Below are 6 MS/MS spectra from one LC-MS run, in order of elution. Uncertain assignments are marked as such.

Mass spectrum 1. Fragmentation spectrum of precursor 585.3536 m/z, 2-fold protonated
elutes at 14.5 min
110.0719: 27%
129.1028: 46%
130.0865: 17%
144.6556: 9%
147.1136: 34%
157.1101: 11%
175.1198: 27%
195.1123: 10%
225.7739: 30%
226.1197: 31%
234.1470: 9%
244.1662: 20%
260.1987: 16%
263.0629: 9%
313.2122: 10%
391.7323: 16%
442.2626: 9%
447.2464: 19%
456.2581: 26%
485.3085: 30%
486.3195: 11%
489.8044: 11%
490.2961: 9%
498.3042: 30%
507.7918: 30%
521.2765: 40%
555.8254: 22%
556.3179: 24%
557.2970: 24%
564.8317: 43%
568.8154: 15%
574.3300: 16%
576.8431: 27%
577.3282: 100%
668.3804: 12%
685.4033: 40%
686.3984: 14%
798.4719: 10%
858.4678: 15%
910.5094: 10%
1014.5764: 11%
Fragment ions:
- 147.1136: y1 +K
- 260.1987: y2 +L
- 485.3085: y4 +PQ
- 456.2581: b4
- 557.2970: b5 +T
- 685.4033: b6 +K
- 391.7323: b7^2+ +P
- 910.5094: b8 +Q
- 129.1028: y1-18
- 130.0865: y1-17
- 498.3042: y9-18^2+
- 668.3804: b6-17
- 447.2464: b8-17^2+
- 576.8431: precursor-17^2+
Assignment: RLGETKPQLK
Est. probability: 0.95
Molecular formula: C51H92N16O15
Intensity explained: 38%
Measured neutral mass: 1168.693 Da
Stretches of unproven order: R1-E4

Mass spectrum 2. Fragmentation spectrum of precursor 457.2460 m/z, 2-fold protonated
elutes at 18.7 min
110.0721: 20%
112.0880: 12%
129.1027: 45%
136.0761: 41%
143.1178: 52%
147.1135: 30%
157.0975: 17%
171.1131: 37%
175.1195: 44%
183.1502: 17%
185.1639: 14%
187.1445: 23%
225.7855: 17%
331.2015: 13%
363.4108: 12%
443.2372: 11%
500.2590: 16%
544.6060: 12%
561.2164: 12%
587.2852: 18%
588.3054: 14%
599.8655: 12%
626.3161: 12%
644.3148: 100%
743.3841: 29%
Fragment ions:
- 175.1195: y1 +R
- 443.2372: y4 +PNG
- 500.2590: y5 +G
- 587.2852: y6 +S
- 644.3148: y7 +G
- 743.3841: y8 +V
- 171.1131: b2 +GL
- 143.1178: a2
- 129.1027: int. VG-28
- 157.0975: int. VG
- 112.0880: imm. R-17
Assignment: GLVGSGPNGR
Est. probability: 0.99
Molecular formula: C37H64N14O13
Intensity explained: 61%
Measured neutral mass: 912.477 Da
Stretches of unproven order: G1-L2, P7-G9

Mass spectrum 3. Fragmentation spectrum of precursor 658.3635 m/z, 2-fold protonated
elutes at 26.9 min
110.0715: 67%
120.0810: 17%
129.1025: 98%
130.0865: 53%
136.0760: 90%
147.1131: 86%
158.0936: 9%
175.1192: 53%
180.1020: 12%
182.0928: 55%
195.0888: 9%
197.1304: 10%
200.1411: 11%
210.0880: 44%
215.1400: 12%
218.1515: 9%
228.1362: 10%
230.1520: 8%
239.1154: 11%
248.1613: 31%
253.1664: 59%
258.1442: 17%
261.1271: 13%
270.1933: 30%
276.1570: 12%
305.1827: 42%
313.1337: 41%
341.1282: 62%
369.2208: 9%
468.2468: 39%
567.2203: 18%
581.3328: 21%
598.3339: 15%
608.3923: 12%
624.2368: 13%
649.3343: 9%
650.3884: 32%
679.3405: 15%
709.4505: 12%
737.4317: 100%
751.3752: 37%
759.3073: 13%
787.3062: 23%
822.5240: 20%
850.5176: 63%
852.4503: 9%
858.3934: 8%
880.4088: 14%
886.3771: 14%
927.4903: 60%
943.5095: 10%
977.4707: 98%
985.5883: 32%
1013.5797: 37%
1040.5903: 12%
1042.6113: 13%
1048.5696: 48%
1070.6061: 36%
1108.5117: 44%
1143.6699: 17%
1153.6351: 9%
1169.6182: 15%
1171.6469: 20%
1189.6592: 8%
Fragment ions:
- 147.1131: y1 +K
- 276.1570: y2 +E
- 270.1933: b2 +RL
- 598.3339: b5 +AQE
- 927.4903: b8 +ITD
- 1040.5903: b9 +I
- 1169.6182: b10 +E
- 129.1025: y1-18
- 130.0865: y1-17
- 258.1442: y2-18
- 253.1664: b2-17
Assignment: RLAQEITDIEK
Est. probability: 0.80
Measured neutral mass: 1314.712 Da

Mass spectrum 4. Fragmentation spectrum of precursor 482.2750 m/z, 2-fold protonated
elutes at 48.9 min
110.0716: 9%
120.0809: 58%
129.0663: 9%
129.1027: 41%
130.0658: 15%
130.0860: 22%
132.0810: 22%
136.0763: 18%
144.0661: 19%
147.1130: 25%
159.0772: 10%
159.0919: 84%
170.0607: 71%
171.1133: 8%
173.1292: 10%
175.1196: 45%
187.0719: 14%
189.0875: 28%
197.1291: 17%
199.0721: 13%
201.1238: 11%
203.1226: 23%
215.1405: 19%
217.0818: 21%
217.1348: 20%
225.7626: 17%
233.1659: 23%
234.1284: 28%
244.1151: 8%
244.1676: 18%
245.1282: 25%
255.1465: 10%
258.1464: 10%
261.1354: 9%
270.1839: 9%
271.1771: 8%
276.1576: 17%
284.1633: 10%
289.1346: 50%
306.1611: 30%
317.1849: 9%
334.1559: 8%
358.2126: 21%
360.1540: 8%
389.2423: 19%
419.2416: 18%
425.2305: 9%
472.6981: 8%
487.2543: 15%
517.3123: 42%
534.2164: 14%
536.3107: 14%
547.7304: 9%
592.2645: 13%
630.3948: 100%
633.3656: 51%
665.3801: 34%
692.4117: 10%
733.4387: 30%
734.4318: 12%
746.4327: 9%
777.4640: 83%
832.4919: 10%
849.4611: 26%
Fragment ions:
- 175.1196: y1 +R
- 517.3123: y4 +TQL
- 630.3948: y5 +L
- 777.4640: y6 +F
- 334.1559: b2 +WF
- 271.1771: y2-17
- 306.1611: a2
- 419.2416: a3
- 120.0809: imm. F
- 159.0919: imm. W
Assignment: WFLTQLR
Est. probability: 0.75
Measured neutral mass: 962.535 Da

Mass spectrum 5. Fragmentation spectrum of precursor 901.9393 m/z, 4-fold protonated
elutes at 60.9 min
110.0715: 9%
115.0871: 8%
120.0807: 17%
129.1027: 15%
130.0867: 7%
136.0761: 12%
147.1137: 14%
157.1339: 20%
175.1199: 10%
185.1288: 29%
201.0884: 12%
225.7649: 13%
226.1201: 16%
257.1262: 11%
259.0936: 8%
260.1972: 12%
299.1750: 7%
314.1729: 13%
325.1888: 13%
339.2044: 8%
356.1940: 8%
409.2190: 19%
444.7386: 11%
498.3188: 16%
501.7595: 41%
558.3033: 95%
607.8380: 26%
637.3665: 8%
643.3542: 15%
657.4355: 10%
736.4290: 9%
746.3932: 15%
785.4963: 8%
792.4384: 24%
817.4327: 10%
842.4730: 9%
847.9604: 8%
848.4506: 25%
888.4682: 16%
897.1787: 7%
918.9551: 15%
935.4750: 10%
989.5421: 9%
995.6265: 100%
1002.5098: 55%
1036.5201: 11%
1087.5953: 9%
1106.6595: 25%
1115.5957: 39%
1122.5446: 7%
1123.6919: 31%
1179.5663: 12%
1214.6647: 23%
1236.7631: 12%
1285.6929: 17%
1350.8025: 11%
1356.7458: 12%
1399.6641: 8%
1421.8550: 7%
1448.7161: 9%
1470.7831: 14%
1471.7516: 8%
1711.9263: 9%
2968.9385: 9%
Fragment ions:
- 175.1199: y1 +R
- 848.4506: y6
- 935.4750: y7 +S
- 1036.5201: y8 +T
- 918.9551: y15^2+
- 185.1288: b2 +LA
- 314.1729: b3 +E
- 1448.7161: y12-64
- 157.1339: a2
- 110.0715: imm. H
- 120.0807: imm. F
- 136.0761: imm. Y
Assignment: LAEEFGPEWAM(+15.99)QHIIPQVLDM(+15.99)TTSPHYLYR
Est. probability: 0.60
Measured neutral mass: 3603.728 Da
Looks chimeric with: RAINYQAANIVAANIQPLQNLAVLK/3 at m/z 902.85, with y1 147.1137, y2 260.1972, y6 657.4355, b6 746.3932, y7 785.4963, b7 817.4327, b8 888.4682, y9 995.6265, b9 1002.5098, b10 1115.5957, y10 1123.6919, b11 1214.6647, b13 1356.7458, y13 1421.8550, b14 1470.7831, b16 1711.9263

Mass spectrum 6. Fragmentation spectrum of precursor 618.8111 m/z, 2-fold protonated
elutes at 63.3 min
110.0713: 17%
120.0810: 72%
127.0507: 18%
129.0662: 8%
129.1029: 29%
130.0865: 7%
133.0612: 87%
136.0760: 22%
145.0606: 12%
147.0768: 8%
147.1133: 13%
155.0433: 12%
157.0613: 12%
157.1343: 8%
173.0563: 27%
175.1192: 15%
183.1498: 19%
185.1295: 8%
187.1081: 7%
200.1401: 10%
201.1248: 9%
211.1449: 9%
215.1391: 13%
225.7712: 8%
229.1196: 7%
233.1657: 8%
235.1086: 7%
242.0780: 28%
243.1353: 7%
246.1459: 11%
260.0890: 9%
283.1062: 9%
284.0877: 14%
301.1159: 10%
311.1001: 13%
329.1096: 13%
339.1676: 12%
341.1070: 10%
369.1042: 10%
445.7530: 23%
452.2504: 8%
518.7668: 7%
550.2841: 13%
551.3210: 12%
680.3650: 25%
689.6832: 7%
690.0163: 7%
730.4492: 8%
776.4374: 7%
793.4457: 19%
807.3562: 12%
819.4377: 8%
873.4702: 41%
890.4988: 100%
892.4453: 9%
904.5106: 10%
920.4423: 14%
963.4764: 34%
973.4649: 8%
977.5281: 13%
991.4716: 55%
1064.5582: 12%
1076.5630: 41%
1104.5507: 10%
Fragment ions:
- 175.1192: y1 +R
- 890.4988: y8
- 445.7530: y8^2+
- 977.5281: y9 +S
- 1064.5582: y10 +S
- 173.0563: b2 +DG
- 260.0890: b3 +S
- 873.4702: y8-17
- 1104.5507: y11-17
- 155.0433: b2-18
- 242.0780: b3-18
- 329.1096: b4-18
- 145.0606: a2
Assignment: DGSSVSSSIELR
Est. probability: 0.40
Measured neutral mass: 1235.608 Da

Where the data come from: Protease used: trypsin. The technique used to fragment the peptides was HCD.